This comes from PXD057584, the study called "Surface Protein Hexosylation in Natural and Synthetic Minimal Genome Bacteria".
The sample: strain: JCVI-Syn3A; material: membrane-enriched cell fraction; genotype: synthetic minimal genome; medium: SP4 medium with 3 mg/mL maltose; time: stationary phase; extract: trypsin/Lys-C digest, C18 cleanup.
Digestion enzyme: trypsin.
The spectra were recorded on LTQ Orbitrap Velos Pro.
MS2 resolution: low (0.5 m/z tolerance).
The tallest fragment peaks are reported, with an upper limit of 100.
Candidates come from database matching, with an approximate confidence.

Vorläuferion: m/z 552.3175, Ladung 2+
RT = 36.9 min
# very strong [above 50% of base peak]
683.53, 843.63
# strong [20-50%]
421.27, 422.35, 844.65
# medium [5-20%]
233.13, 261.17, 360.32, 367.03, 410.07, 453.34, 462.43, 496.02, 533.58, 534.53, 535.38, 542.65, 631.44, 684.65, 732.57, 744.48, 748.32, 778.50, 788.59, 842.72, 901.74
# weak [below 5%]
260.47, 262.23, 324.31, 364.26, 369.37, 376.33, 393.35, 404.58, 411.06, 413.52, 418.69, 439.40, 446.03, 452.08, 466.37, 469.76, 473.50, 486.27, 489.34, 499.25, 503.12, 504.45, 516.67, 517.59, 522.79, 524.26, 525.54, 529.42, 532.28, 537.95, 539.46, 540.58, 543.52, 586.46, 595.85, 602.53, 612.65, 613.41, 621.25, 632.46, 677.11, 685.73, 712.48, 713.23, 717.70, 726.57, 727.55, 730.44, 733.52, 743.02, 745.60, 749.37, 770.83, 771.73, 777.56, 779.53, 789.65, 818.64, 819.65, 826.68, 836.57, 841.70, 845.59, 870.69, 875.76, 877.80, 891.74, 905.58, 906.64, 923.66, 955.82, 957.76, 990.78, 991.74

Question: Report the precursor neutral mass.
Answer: The value is 1102.620 Da, the product of (m/z − 1.00728) and 2.

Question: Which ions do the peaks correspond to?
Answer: 360.32 -> y3, 586.46 -> y5, 683.53 -> y6, 843.63 -> y7, 422.35 -> y7++, 496.02 -> y8++, 421.27 -> b3, 631.44 -> b5, 744.48 -> b6, 613.41 -> b5-H2O, 726.57 -> b6-H2O, 233.13 -> a2, 393.35 -> a3, 261.17 -> y2 or b2, 632.46 -> b5 M+1, 684.65 -> y6 M+1, 745.60 -> b6 M+1, 844.65 -> y7 M+1

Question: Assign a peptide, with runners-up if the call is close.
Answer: IFC(cam)PLIVNK
Conf.: 99%

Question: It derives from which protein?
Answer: Serine--tRNA ligase (serS, Q6MUG5, Mycoplasma mycoides), residues 196 to 204.